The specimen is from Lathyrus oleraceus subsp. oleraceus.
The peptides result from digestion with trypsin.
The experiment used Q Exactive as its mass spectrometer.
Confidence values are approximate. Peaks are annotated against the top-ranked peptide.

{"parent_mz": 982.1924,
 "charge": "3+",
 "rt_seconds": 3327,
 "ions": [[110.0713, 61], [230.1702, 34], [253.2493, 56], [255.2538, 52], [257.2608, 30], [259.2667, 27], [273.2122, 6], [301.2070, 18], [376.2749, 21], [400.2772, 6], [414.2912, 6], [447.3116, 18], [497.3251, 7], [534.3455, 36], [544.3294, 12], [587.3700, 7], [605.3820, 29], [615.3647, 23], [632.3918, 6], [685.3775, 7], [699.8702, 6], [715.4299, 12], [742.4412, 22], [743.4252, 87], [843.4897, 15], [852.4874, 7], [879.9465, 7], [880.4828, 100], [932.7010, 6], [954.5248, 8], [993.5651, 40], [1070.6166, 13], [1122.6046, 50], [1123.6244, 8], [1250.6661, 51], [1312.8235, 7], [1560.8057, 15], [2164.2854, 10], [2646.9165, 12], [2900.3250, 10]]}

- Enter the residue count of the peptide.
  23 residues.

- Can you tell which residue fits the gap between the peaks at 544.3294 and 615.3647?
  Peak-to-peak difference 71.0353; matches alanine (A), residue mass 71.0371.

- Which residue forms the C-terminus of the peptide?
  Lysine, K.

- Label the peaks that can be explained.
  y1 +K[+229.1629] = 376.2749; y2 +A = 447.3116; y3 +S = 534.3455; y4 +A = 605.3820; y5 +H = 742.4412; y6 +T = 843.4897; y8 +VQ = 1070.6166; b1 +[+229.1629]-A = 301.2070; b2 +V = 400.2772; b4 +SG = 544.3294; b5 +A = 615.3647; b6 +Q = 743.4252; b7 +H = 880.4828; b8 +I = 993.5651; b9 +E = 1122.6046; b10 +Q = 1250.6661; b12 +FY = 1560.8057; y4-H2O = 587.3700; y7-NH3 = 954.5248; a1 = 273.2122; a6 = 715.4299; a7 = 852.4874; immonium H = 110.0713; cleaved tag = 230.1702

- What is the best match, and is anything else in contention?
  [+229.1629]-AVSGAQHIEQFYSQVVQTHASAK[+229.1629] (almost certain)

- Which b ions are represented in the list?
  b1, b2, b4, b5, b6, b7, b8, b9, b10 and b12.

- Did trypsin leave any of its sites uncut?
  Missed cleavages: none.

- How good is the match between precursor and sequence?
  m/z calculated: 982.1942. Resulting error: -1.9 ppm.